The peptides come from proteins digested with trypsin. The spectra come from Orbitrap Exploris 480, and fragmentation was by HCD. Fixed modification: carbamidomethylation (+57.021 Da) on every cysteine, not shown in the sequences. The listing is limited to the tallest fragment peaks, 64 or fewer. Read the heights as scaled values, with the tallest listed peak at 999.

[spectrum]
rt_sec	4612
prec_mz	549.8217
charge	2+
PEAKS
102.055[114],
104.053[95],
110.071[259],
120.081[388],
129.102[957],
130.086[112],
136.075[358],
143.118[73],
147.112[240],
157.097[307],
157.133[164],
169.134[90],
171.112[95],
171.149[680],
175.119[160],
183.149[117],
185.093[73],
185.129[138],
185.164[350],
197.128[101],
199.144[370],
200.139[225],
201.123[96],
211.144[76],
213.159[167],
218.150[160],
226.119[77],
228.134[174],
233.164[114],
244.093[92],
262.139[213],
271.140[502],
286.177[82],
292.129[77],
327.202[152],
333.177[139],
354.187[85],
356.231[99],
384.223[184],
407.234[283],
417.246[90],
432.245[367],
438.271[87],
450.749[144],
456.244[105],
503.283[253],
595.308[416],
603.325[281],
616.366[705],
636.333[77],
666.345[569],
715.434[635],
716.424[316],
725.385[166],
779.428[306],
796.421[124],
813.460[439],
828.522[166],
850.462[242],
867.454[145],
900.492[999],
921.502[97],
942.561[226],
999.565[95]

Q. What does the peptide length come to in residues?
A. Length: 9 residues.

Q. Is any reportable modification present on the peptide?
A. Negative.

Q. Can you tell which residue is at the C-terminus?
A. Arginine (R).

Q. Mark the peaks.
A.
- imm(E), 102.06
- a2, 171.15
- y1, 175.12
- b2, 199.14
- b3, 286.18
- y6++, 407.23
- y3, 417.25
- y7++, 450.75
- y4, 603.33
- y6, 813.46
- y7, 900.49
- y8, 999.57

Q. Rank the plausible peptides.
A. VVSPLWLER, probable
Apparently also in the isolation window: IVNEPTAAALAYGLDK (3+, m/z 549.30): y1 147.11, b2 213.16, y2 262.14, b3 327.20, y4 432.25, b4 456.24, y5 595.31, y6 666.35, b7 725.39, y7 779.43, b8 796.42, y8 850.46, b9 867.45, y9 921.50